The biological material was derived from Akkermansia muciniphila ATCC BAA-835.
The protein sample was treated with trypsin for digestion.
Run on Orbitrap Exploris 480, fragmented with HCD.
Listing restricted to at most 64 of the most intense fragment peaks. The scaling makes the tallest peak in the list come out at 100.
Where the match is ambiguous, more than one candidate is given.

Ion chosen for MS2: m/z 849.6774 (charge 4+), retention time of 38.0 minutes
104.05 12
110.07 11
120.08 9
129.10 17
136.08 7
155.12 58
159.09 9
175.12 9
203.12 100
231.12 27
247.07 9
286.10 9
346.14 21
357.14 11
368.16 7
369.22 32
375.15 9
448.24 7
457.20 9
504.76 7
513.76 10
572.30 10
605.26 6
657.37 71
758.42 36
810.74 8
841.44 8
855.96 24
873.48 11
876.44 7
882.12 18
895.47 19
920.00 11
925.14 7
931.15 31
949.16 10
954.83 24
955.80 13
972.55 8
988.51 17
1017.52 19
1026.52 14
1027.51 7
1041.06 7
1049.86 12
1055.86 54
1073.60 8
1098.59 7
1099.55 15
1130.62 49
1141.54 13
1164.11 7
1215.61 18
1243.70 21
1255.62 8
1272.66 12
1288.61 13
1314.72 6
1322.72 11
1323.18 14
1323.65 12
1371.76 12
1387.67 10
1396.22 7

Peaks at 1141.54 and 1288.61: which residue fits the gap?
The observed gap, 147.07, agrees with the residue mass of phenylalanine (F), 147.07.

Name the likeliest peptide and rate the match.
VMDSTAFTLCMDNKKPIIVFDMHTPGNITR, fairly confident

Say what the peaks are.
{"175.12": "y1", "657.37": "y6", "758.42": "y7", "895.47": "y8", "448.24": "y8(2+)", "1026.52": "y9", "513.76": "y9(2+)", "1141.54": "y10", "1288.61": "y11", "1387.67": "y12", "855.96": "y15(2+)", "920.00": "y16(2+)", "1041.06": "y18(2+)", "1098.59": "y19(2+)", "1164.11": "y20(2+)", "1215.61": "y21(2+)", "810.74": "y21(3+)", "882.12": "y23(3+)", "1396.22": "y24(2+)", "931.15": "y24(3+)", "954.83": "y25(3+)", "988.51": "y26(3+)", "1017.52": "y27(3+)", "1055.86": "y28(3+)", "1099.55": "y29(3+)", "231.12": "b2", "346.14": "b3", "605.26": "b6", "504.76": "y9-H2O(2+)", "203.12": "a2", "247.07": "int MD", "375.15": "int DSTA", "104.05": "M immonium", "110.07": "H immonium", "120.08": "F immonium"}
Likely interfering peptide: EAQGAIGTVYDLLPPR, 2+, precursor 850.46. Ions: y3 369.22, y7 873.48, y8 972.55, y9 1073.60, y10 1130.62, y11 1243.70, y13 1371.76